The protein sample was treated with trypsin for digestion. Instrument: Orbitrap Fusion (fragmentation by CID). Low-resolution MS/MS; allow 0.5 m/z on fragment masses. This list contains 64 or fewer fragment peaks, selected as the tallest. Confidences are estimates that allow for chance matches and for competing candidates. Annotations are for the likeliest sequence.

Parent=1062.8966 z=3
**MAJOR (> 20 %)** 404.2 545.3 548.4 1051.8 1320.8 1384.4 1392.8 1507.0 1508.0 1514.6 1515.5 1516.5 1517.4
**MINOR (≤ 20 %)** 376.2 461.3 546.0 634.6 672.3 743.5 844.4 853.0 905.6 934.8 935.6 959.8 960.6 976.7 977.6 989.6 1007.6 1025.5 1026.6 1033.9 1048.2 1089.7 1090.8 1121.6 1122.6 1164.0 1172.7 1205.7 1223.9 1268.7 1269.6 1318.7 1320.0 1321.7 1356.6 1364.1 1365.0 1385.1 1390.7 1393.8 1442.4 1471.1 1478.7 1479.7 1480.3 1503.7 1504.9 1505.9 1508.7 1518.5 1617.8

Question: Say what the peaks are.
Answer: {"376.2": "a1", "404.2": "b1", "461.3": "b2", "548.4": "y2", "672.3": "b4", "743.5": "b5", "844.4": "b6", "905.6": "y5", "976.7": "y6", "977.6": "y6 M+1", "989.6": "b7-18", "1007.6": "b7", "1033.9": "y16^2+", "1089.7": "y7", "1090.8": "y17^2+", "1121.6": "b8", "1268.7": "b9", "1318.7": "y9", "1320.0": "b22^2+", "1364.1": "y22^2+", "1503.7": "y11"}

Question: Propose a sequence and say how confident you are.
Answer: [TMTpro]-VGPNATYNFSQSLNANDLANSRPK[TMTpro] [0.99]

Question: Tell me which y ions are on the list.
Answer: y2, y5, y6, y7, y9, y11, y16, y17 and y22.